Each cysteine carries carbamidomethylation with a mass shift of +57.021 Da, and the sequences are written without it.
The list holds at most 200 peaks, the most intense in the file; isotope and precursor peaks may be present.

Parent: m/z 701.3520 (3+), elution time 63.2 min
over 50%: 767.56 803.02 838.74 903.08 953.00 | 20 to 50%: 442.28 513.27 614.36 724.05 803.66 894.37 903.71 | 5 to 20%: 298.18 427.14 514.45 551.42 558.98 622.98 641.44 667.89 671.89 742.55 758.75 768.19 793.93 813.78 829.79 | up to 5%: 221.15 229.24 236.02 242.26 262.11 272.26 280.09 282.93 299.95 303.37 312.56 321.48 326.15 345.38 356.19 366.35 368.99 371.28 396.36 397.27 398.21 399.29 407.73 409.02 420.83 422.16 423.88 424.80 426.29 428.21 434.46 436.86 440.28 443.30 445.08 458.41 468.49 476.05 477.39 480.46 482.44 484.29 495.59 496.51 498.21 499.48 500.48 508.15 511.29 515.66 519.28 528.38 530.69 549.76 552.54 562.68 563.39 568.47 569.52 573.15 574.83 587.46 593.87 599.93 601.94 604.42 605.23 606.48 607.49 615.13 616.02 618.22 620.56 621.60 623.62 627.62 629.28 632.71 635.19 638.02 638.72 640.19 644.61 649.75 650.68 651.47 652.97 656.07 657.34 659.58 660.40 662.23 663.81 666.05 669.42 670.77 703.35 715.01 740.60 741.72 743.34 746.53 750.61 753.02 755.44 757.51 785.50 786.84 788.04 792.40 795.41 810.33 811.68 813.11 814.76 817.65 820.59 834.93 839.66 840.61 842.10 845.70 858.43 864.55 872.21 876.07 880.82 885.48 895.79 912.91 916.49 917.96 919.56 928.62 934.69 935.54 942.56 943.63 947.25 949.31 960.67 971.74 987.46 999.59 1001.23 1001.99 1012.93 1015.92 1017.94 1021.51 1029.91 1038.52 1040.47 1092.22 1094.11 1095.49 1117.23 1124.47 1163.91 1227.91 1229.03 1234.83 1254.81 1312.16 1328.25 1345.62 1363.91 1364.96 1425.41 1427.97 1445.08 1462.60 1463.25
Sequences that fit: {"TPVEAASSDQSSEATKAPGLR": "99%"}
Molecular formula: C86H144N26O35; Monoisotopic mass: 2101.0287 Da; Precursor error: +2.6 ppm; Explained intensity: 50%; Backbone bonds with an ion: 12 of 20; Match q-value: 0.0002; Source protein: Reticulon (RTN1, E1BP30); Residues: 553-573; Taxon: Bos taurus; Measured neutral mass: 2101.034 Da; Stretches of unproven order: P2-V3, S8-D9, S11-A14, P18-R21
Matched peaks:
  838.74 y17²⁺
  803.02 y16²⁺
  767.56 y15²⁺
  903.08 y18²⁺
  513.27 y5
  442.28 y4
  724.05 y14²⁺
  829.79 y17-H2O²⁺ or y17-NH3²⁺
  667.89 y20³⁺
  622.98 y12²⁺
  758.75 y15-H2O²⁺ or y15-NH3²⁺
  641.44 y6
  298.18 b3
  427.14 b4
  742.55 y7
  558.98 y11²⁺
  514.45 y5 13C
  443.30 y4 13C
  858.43 b9
  498.21 b5
  1001.23 y20²⁺
  428.21 b4 13C

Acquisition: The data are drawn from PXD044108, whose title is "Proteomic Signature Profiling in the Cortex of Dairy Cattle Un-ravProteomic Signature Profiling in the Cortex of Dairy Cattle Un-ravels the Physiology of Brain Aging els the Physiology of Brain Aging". Origin (species): Bos taurus. Experimental condition: material: brain cortex; health: healthy; treatment: adult (7-12 years). The proteins underwent trypsin digestion. Fragmentation was carried out by CID, with LTQ Orbitrap as the instrument. Low-resolution MS/MS; allow 0.5 m/z on fragment masses.